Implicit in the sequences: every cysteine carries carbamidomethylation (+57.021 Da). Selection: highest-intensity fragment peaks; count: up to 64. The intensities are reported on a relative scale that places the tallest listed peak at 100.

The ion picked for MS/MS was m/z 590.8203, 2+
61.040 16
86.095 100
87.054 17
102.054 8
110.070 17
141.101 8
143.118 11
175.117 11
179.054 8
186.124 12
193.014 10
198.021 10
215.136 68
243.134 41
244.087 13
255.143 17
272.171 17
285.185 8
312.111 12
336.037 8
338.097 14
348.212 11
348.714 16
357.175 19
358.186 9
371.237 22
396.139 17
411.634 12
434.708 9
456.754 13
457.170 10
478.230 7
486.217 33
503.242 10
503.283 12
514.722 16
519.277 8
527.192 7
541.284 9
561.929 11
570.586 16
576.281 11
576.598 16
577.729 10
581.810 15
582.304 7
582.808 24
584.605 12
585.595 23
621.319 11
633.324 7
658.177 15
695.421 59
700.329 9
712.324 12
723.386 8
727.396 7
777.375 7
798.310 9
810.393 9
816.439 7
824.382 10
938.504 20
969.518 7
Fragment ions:
86.095 → imm. L/I
87.054 → imm. N
102.054 → imm. E
175.117 → y1
215.136 → a2
243.134 → b2
255.143 → y2-NH3
272.171 → y2
348.212 → y6++
357.175 → b3
371.237 → y3
486.217 → b4
581.810 → prec-H2O++
582.304 → prec-NH3++
695.421 → y6
810.393 → b7
938.504 → y8
Best match: LENEPINVPR
Probability correct: 99%
PTMs: none
Chemical formula: C51H85N15O17
Bond coverage: 6 of 9
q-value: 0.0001
Source protein: Type II secretion system protein (virB11, I3R3D8)
Position in protein: 421-430
Taxon: Haloferax mediterranei
Observed mass: 1179.626 Da
Residues the ladder does not order: L1-E2, P5-N7

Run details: In terms of species, the sample is from Haloferax mediterranei ATCC 33500. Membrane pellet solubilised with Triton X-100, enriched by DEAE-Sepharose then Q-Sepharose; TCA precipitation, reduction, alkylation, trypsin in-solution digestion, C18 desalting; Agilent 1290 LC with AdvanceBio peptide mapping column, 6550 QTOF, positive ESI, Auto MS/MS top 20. Sample details: strain: R-4 (ATCC 33500); material: membrane fraction (detergent micelles); genotype: wild type; treatment: anaerobic with 50 mM nitrate (denitrifying); time: 6 days anaerobic incubation; medium: 20% salt water with 0.5% yeast extract; extract: Triton X-100 solubilised membrane proteins; method: reversed-phase peptide LC, positive ESI QTOF, Auto MS/MS. Enzymatic digestion was performed using trypsin. These are CID spectra.